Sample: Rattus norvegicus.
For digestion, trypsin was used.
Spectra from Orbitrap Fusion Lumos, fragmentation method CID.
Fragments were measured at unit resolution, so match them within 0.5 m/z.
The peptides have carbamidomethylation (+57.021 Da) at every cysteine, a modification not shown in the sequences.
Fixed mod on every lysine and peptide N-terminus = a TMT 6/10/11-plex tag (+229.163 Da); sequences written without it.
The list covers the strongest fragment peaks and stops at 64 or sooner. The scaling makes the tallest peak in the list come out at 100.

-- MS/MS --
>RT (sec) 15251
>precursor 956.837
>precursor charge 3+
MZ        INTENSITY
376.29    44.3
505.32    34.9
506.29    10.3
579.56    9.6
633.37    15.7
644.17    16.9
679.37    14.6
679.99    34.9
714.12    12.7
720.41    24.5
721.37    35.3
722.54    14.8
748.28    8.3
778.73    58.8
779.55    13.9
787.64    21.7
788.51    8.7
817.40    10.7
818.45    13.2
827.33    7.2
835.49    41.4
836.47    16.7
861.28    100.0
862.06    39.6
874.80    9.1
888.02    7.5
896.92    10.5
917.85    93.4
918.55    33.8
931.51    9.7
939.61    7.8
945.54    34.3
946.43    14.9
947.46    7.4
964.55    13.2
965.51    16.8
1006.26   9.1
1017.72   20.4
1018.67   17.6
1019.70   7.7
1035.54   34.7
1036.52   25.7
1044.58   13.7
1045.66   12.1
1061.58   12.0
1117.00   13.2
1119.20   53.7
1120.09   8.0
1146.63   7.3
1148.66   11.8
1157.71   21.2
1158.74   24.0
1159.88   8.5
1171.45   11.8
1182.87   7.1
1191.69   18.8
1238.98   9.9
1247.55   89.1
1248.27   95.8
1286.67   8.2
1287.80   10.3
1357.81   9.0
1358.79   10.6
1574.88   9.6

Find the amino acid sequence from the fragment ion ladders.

The 3+ precursor at m/z 956.837 corresponds to a neutral mass of 2867.489 Da.

Starting from water plus a proton (19.018), the y series reads from the C-terminus:
y1 376.29: +357.27 = K(+229.16)
y2 505.32: +129.03 = E
y3 633.37: +128.05 = Q
y4 720.41: +87.04 = S
y5 835.49: +115.08 = D
y6 964.55: +129.06 = E
y7 1035.54: +70.99 = A
y8 1148.66: +113.12 = L/I
Spacing between the final y ion and MH+: 1719.84 = an unassigned stretch

b series, read from the N-terminus, starting from a proton (1.007):
b 721.37: +720.36 = an unassigned stretch
b 818.45: +97.08 = P
b 931.51: +113.06 = L/I
b 1044.58: +113.07 = L/I
b 1157.71: +113.13 = L/I
b 1286.67: +128.96 = E
b 1357.81: +71.14 = A

Across the two ladders, b 1357.81 to the complement of y 1148.66: 363.03 = an unassigned stretch

Partial sequence: (720.36 Da)PLLLEA(363.03 Da)LAEDSQEK. Read L as L or I.

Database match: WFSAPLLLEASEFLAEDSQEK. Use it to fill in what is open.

720.36 = [+229.1629]-WFSA (calculated 720.380)
363.03 = SEF (calculated 363.143)
Calculated mass 2867.500 Da; observed 2867.489 Da.

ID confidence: almost certain, 99%
Fragment assignments:
* 376.29 = y1+
* 505.32 = y2+
* 506.29 = y2+ 13C
* 579.56 = b8++
* 633.37 = y3+
* 679.37 = b10++
* 714.12 = b11-H2O++
* 720.41 = y4+
* 721.37 = b4+
* 722.54 = b4+ 13C
* 778.73 = b12-H2O++
* 787.64 = b12++
* 817.40 = y5-H2O+
* 818.45 = b5+
* 835.49 = y5+
* 836.47 = y5+ 13C
* 861.28 = b13++
* 917.85 = b14++
* 931.51 = b6+
* 964.55 = y6+
* 1017.72 = b16++
* 1035.54 = y7+
* 1036.52 = y7+ 13C
* 1044.58 = b7+
* 1148.66 = y8+
* 1157.71 = b8+
* 1182.87 = b19++
* 1247.55 = b20++
* 1286.67 = b9+
* 1357.81 = b10+